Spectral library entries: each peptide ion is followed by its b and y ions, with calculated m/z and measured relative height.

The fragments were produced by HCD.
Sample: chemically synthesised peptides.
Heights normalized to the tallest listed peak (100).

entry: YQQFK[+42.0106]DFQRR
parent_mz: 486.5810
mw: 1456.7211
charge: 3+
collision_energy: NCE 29
moz: [175.119, 292.129, 303.677, 361.191, 420.188, 446.243, 519.778, 583.807, 606.347, 647.836]
rel_int: [9, 14, 16, 5, 2, 11, 34, 100, 6, 37]
ion: ["y1", "b2", "y4^2", "y5^2", "b3", "y6^2", "y7^2", "y8^2", "y4", "y9^2"]

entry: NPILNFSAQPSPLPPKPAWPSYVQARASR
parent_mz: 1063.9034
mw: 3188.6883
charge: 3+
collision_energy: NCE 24
moz: [325.187, 438.271, 567.804, 744.889, 905.989, 985.510, 1103.100, 1320.681, 1376.719]
rel_int: [60, 20, 40, 60, 60, 20, 100, 40, 20]
ion: ["b3", "b4", "y10^2", "y13^2", "y16^2", "b9", "y20^2", "y11", "y25^2"]

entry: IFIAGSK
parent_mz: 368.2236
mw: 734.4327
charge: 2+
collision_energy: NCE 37
moz: [147.113, 234.145, 261.160, 291.166, 362.203, 475.287, 622.356]
rel_int: [40, 44, 30, 70, 100, 32, 16]
ion: ["y1", "y2", "b2", "y3", "y4", "y5", "y6"]

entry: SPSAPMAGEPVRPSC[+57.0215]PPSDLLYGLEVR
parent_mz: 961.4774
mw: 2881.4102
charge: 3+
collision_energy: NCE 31
moz: [175.119, 185.092, 272.124, 274.187, 343.161, 440.214, 571.254, 573.336, 679.869, 736.399, 828.356, 849.483, 929.978, 1028.038, 1092.560, 1121.070, 1156.589, 1222.109, 1261.679, 1270.635, 1306.154, 1349.670, 1358.731]
rel_int: [4, 14, 13, 8, 16, 2, 2, 4, 13, 7, 1, 3, 4, 27, 7, 27, 22, 12, 4, 100, 6, 10, 4]
ion: ["y1", "b2", "b3", "y2", "b4", "b5", "b6", "y5", "y12^2", "y6", "b9", "y7", "y16^2", "y18^2", "y19^2", "y20^2", "y21^2", "y22^2", "y11", "y23^2", "y24^2", "y25^2", "y12"]

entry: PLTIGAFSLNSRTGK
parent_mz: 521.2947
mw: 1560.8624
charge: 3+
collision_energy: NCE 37
moz: [147.113, 204.134, 211.144, 305.182, 312.192, 331.683, 388.225, 425.276, 431.741, 461.283, 482.297, 505.275, 540.793, 548.315, 553.334, 569.304, 625.846, 662.358, 676.370, 700.403, 732.912, 775.442, 787.435, 862.474, 1009.543, 1080.580, 1137.601, 1250.685]
rel_int: [6, 5, 45, 8, 27, 4, 9, 2, 13, 6, 4, 16, 8, 32, 14, 32, 12, 100, 12, 3, 3, 48, 2, 87, 53, 13, 63, 2]
ion: ["y1", "y2", "b2", "y3", "b3", "y6^2", "y7^2", "b4", "y8^2", "y4", "b5", "y9^2", "y10^2", "y5", "b6", "y11^2", "y12^2", "y6", "y13^2", "b7", "y14^2", "y7", "b8", "y8", "y9", "y10", "y11", "y12"]

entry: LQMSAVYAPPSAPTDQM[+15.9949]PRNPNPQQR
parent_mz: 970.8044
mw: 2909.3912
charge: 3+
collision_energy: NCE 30
moz: [175.119, 242.150, 373.190, 531.260, 630.328, 691.341, 739.385, 793.391, 847.905, 864.428, 926.940, 975.466, 1023.992, 1059.511, 1141.043, 1190.577, 1192.062, 1226.095, 1269.611, 1335.132]
rel_int: [4, 20, 3, 4, 4, 15, 3, 3, 4, 6, 3, 6, 100, 23, 27, 7, 2, 4, 3, 3]
ion: ["y1", "b2", "b3", "b5", "b6", "y11^2", "y6", "b7", "y14^2", "b8", "y16^2", "y17^2", "y18^2", "y19^2", "y20^2", "y21^2", "b22^2", "y22^2", "y23^2", "y24^2"]

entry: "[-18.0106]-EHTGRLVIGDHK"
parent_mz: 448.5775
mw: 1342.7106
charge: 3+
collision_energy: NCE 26
moz: [147.113, 249.098, 282.138, 284.172, 285.156, 334.690, 338.680, 350.146, 388.214, 399.199, 407.167, 444.756, 456.220, 469.283, 473.267, 497.793, 530.780, 548.317, 563.268, 569.304, 599.310, 668.373, 676.353, 775.421, 781.457, 888.505, 945.526, 1060.553]
rel_int: [26, 80, 16, 100, 4, 1, 62, 34, 71, 2, 1, 20, 27, 2, 5, 44, 50, 69, 7, 38, 19, 5, 18, 24, 1, 4, 1, 14]
ion: ["y1", "b2", "b5^2", "y2", "y5^2", "y6^2", "b6^2", "b3", "b7^2", "y3", "b4", "b8^2", "y4", "y8^2", "b9^2", "y9^2", "b10^2", "y10^2", "b5", "y5", "b11^2", "y6", "b6", "b7", "y7", "b8", "b9", "b10"]

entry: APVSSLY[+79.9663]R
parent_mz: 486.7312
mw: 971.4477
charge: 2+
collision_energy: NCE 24
moz: [169.097, 175.119, 268.166, 355.198, 402.686, 418.149, 451.213, 531.233, 618.265, 705.297, 804.365, 901.418]
rel_int: [30, 3, 15, 6, 4, 4, 100, 8, 22, 80, 44, 5]
ion: ["b2", "y1", "b3", "b4", "y6^2", "y2", "y7^2", "y3", "y4", "y5", "y6", "y7"]

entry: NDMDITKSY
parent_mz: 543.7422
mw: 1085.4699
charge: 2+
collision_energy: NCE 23
moz: [182.081, 230.077, 269.113, 361.118, 397.208, 409.689, 429.207, 453.205, 476.145, 486.721, 498.256, 589.229, 611.340, 690.276, 726.367, 818.371, 857.407, 905.403, 972.434]
rel_int: [30, 90, 44, 36, 21, 2, 9, 6, 38, 4, 57, 18, 38, 16, 100, 15, 87, 26, 13]
ion: ["y1", "b2", "y2", "b3", "y3", "b7^2", "y7^2", "b8^2", "b4", "y8^2", "y4", "b5", "y5", "b6", "y6", "b7", "y7", "b8", "y8"]

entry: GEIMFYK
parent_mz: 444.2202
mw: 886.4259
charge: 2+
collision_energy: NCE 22
moz: [147.113, 187.071, 300.155, 310.176, 351.188, 431.196, 457.245, 588.285, 701.369]
rel_int: [7, 51, 13, 14, 18, 1, 25, 67, 100]
ion: ["y1", "b2", "b3", "y2", "y5^2", "b4", "y3", "y4", "y5"]

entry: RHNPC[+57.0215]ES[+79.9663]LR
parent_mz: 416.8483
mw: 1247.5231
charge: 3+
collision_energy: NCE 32
moz: [147.587, 175.119, 204.609, 253.135, 288.203, 294.167, 333.150, 408.210, 421.167, 455.201, 505.263, 584.244, 665.294, 841.327]
rel_int: [13, 23, 44, 5, 26, 56, 3, 100, 14, 3, 3, 2, 3, 5]
ion: ["b2^2", "y1", "b3^2", "b4^2", "y2", "b2", "b5^2", "b3", "y6^2", "y3", "b4", "y4", "b5", "y6"]

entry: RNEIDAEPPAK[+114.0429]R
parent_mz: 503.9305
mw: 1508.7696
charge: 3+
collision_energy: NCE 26
moz: [293.177, 314.656, 341.703, 350.175, 400.194, 414.696, 488.294, 513.278, 585.347, 628.305, 682.399, 699.342, 828.385]
rel_int: [4, 2, 100, 3, 3, 2, 2, 5, 31, 20, 48, 29, 63]
ion: ["y4^2", "b5^2", "y5^2", "b6^2", "b3", "b7^2", "y3", "b4", "y4", "b5", "y5", "b6", "b7"]

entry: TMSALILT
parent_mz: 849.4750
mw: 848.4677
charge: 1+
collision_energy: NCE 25
moz: [233.095, 233.150, 320.127, 346.234, 391.165, 459.318, 504.249, 617.333, 730.417]
rel_int: [4, 4, 4, 2, 22, 3, 100, 100, 28]
ion: ["b2", "y2", "b3", "y3", "b4", "y4", "b5", "b6", "b7"]